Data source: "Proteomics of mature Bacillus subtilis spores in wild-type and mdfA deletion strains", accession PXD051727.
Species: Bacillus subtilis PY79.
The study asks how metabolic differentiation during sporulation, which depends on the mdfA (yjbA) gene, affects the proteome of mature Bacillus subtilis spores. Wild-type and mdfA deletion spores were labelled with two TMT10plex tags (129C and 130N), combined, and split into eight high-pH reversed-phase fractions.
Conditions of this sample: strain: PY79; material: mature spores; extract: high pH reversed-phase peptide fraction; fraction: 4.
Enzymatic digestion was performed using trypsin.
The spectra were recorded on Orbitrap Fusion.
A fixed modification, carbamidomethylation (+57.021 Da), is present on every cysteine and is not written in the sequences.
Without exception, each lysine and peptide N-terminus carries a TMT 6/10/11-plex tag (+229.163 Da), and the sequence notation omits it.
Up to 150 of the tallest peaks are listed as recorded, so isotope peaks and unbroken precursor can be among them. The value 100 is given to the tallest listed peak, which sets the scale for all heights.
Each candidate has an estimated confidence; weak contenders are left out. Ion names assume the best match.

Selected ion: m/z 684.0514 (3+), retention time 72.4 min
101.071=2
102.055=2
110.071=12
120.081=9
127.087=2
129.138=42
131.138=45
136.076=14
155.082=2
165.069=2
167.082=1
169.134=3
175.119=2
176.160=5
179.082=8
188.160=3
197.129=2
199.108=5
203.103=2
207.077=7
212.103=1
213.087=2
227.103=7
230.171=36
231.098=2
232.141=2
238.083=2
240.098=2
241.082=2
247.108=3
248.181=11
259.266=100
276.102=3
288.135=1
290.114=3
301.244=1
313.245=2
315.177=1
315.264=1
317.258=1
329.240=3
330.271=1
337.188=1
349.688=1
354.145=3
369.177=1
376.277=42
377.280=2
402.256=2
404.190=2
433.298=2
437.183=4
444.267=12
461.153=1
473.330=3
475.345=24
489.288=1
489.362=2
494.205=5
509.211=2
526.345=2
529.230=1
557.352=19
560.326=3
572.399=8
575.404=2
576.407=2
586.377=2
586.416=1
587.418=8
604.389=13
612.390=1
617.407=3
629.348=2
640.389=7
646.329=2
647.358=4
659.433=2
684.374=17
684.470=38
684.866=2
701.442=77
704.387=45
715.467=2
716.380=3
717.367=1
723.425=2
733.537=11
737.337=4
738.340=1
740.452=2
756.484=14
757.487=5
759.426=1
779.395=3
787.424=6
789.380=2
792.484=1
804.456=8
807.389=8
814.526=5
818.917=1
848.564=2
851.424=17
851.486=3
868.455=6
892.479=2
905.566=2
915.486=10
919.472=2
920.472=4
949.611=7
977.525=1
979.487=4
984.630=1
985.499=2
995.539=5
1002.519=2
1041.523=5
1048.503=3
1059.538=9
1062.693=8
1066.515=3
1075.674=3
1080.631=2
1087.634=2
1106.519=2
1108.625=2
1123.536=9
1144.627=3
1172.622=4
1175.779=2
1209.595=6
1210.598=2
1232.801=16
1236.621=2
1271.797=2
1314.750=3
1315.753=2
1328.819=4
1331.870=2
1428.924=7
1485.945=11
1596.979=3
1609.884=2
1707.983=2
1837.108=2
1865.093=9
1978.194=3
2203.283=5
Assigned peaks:
y(1): 376.28
y(2): 475.35
y(3): 604.39
y(4): 701.44
y(5): 814.53
y(7): 984.63
b(1): 329.24
b(2): 444.27
b(3): 557.35
b(4): 704.39
b(5): 851.42
b(6): 979.49
b(7): 1066.52
b(8): 1123.54
b(9): 1236.62
y(3)-H2O: 586.38
b(4)-CH4SO: 640.39
b(5)-CH4SO: 787.42
b(6)-CH4SO: 915.49
b(7)-CH4SO: 1002.52
b(7)-H2O: 1048.50
b(8)-CH4SO: 1059.54
b(8)-NH3: 1106.52
b(9)-CH4SO: 1172.62
a(1): 301.24
imm. Q: 101.07
imm. E: 102.06
tag ion: 230.17
reporter ion: 129.14
reporter ion: 131.14
y(1) iso1: 377.28
Putative peptide: VDLM[Oxidation]M[Oxidation]QSGLLPEVK (secure)
Chemical formula: C84[13C]8H158N18[15N]2O27S2
Mass error: +3.3 ppm
Matched intensity: 44%
Backbone bonds with an ion: 13 of 13
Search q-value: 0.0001
From protein: tRNA dimethylallyltransferase (miaA, O31795)
Location: 214-227